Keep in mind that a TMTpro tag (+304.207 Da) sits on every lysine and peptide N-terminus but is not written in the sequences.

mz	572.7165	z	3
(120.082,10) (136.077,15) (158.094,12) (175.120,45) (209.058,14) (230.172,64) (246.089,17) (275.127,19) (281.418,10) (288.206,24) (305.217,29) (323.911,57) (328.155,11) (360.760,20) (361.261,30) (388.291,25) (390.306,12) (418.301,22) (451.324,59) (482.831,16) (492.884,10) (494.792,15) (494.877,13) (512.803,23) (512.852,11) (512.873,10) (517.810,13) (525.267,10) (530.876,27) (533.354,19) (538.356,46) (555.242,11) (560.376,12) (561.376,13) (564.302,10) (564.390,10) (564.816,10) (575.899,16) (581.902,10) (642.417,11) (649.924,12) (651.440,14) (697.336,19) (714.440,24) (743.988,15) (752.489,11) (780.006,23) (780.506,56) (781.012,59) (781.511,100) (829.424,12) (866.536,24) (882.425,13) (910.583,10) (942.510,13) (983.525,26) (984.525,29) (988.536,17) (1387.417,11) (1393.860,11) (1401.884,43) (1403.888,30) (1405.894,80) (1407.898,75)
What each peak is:
* 305.217 = intact tag
* 390.306 = a1
* 418.301 = b1
* 451.324 = y1
* 482.831 = b3²⁺
* 533.354 = b4²⁺
* 538.356 = y2
* 649.924 = y6²⁺
* 651.440 = y3
* 752.489 = y4
* 866.536 = y5
Candidate peptides:
- LKNTISK | 0.99
Explained intensity: 17%
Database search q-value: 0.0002
Protein match: Neurofibromin (Nf1, Q04690)
Protein positions: 939-945
Stretches of unproven order: none

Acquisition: The sample was obtained from Mus musculus. Recorded for this sample: run type: fraction series; material: cerebellum; fraction: 42. Cleavage enzyme: trypsin. Which instrument and fragmentation? Orbitrap Exploris 480 and HCD.